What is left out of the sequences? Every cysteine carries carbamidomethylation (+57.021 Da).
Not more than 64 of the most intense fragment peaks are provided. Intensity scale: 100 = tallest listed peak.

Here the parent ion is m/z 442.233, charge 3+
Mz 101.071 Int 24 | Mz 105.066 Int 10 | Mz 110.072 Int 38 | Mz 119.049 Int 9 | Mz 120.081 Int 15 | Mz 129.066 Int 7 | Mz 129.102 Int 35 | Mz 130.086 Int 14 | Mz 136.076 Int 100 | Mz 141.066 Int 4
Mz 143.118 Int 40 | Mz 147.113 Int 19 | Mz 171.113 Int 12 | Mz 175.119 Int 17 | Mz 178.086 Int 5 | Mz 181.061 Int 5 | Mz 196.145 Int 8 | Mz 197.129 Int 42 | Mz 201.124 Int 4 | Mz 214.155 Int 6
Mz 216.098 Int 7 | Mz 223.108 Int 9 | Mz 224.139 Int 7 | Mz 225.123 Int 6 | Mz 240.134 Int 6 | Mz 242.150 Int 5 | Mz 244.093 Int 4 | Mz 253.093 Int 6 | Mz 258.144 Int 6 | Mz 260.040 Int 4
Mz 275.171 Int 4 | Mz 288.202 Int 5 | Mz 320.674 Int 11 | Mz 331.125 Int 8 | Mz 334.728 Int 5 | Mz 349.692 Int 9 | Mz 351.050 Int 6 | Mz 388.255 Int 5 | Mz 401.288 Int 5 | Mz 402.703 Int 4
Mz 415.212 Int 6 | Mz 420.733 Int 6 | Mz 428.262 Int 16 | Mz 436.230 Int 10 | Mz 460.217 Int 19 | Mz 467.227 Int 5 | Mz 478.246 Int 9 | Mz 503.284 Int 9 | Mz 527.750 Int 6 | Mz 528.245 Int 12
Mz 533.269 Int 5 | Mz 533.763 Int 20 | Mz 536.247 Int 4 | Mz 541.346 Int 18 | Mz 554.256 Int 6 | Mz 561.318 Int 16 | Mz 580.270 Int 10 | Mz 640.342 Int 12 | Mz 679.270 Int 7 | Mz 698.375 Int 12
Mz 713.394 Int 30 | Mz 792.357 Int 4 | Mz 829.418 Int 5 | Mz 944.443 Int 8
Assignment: QLQDSLHDLQK
ID confidence: firm, 99%
Mods: none
Chemical formula: C56H93N17O20
Protein's organism: Mus musculus
Neutral mass: 1323.677 Da
Residues whose order the peaks leave open: Q1-L2, S5-L6
Interpreted peaks:
a1: 101.071
imm H: 110.072
y1-H2O: 129.102
y1-NH3: 130.086
y1: 147.113
a2: 214.155
b2-H2O: 224.139
b2-NH3: 225.123
b2: 242.150
y2-NH3: 258.144
y2: 275.171
y5(2+): 320.674
int(QDS): 331.125
y3: 388.255
b7-H2O(2+): 402.703
y7(2+): 420.733
precursor-H2O(3+): 436.230
b8-H2O(2+): 460.217
b4-H2O: 467.227
y8(2+): 478.246
y4: 503.284
y9-H2O(2+): 533.269
y9-NH3(2+): 533.763
b5-H2O: 554.256
y5: 640.342
Probable co-eluting peptide: YSQDMHCLIR/3 at m/z 441.54, with y1 175.119, y2 288.202, y3 401.288, y4 561.318, y5 698.375, y6 829.418, y7 944.443

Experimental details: The sample was sourced from Mus musculus. Sample details: strain: B16F10; material: cells; genotype: stable expression of TurboID-MFN2; extract: streptavidin pull-down of biotinylated proteins. Digestion: trypsin. Instrument: Q Exactive (fragmentation by HCD).